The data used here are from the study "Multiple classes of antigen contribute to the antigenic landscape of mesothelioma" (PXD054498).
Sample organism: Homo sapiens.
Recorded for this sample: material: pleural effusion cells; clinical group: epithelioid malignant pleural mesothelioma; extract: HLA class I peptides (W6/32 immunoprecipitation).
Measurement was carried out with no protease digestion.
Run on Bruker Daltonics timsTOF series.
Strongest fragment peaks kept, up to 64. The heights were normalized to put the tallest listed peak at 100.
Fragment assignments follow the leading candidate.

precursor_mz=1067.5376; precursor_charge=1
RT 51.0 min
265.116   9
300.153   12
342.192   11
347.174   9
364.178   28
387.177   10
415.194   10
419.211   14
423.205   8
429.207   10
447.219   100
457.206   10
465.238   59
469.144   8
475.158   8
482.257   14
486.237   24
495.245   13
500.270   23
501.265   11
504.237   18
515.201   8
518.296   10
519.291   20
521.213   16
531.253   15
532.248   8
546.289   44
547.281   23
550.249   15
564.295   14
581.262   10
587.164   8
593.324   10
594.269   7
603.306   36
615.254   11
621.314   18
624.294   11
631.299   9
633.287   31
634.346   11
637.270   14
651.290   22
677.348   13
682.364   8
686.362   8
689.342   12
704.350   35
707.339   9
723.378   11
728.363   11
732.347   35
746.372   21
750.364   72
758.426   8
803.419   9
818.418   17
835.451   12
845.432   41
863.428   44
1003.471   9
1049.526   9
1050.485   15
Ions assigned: y3+ 447.219 | y4+ 504.237 | y5+ 603.306 | y6+ 704.350 | y7+ 803.419 | b2+ 265.116 | b3+ 364.178 | b5+ 564.295 | b6+ 621.314 | b7+ 750.364 | b8+ 863.428 | y3-H2O+ 429.207 | y4-H2O+ 486.237 | b5-H2O+ 546.289 | b7-H2O+ 732.347 | b8-H2O+ 845.432 | a6+ 593.324 | a8+ 835.451 | prec-H2O+ 1049.526 | prec-NH3+ 1050.485 | int. GEL 300.153 | int. TVGE 387.177
Call: TYVTVGELW
Conf.: 99%
Mods: none | Share of listed intensity explained: 51% | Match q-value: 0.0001 | Protein match: Cationic amino acid transporter 2 (SLC7A2, P52569) | Residues: 103-111 | Organism: Homo sapiens | Order not fixed by the main ion series: T1-Y2